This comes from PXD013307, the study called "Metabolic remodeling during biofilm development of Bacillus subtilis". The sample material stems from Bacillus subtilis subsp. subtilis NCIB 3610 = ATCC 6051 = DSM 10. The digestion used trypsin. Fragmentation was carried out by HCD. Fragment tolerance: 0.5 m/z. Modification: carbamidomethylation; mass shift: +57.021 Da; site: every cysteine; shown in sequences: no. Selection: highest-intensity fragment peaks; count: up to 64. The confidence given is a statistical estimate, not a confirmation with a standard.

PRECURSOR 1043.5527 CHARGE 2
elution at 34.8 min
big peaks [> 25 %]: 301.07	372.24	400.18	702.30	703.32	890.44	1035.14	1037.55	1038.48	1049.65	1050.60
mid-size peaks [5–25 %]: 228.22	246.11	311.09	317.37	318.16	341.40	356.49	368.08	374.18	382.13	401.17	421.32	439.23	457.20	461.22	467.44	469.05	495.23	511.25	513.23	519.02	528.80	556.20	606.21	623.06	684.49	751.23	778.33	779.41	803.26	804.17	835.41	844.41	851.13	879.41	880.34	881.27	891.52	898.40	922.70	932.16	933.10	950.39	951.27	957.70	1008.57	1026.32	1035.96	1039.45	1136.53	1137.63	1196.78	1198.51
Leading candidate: ATAGVIQHTAVFSTPGSSGAVK [99%]
Error: +2.6 ppm
Intensity explained: 49%
Bond coverage: 13 of 21
Protein's organism: Bacillus subtilis
Fragment ions: y2 246.11, y4 374.18, y5 461.22, y8 702.30, y9 803.26, y10 890.44, y11 1037.55, y12 1136.53, b4 301.07, b5 400.18, b6 513.23, b8 778.33, b9 879.41, b10 950.39, b11 1049.65, b5-H2O 382.13, b6-H2O 495.23, a5 372.24, b5 M+1 401.17, y8 M+1 703.32, y10 M+1 891.52